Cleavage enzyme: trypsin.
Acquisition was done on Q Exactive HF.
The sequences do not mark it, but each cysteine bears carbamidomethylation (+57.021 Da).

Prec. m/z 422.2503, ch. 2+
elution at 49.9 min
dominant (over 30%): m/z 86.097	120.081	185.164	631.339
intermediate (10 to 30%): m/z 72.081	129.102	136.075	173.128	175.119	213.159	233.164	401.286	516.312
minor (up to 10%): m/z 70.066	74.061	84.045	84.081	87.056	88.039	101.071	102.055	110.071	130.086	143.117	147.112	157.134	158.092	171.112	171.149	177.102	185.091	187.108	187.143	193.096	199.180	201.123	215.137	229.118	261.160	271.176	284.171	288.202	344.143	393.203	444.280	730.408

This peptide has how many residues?
The peptide has 7 residues.

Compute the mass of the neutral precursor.
That works out to 842.486 Da: (m/z − 1.00728) × 2.

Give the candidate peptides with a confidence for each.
{"LVDDLIR": 0.99}

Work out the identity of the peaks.
175.119: y1, 288.202: y2, 401.286: y3, 516.312: y4, 631.339: y5, 730.408: y6, 213.159: b2, 158.092: y1-NH3, 271.176: y2-NH3, 185.164: a2, 201.123: int(DL-CO), 229.118: int(DL), 344.143: int(DDL), 72.081: V immonium, 86.097: L/I immonium, 88.039: D immonium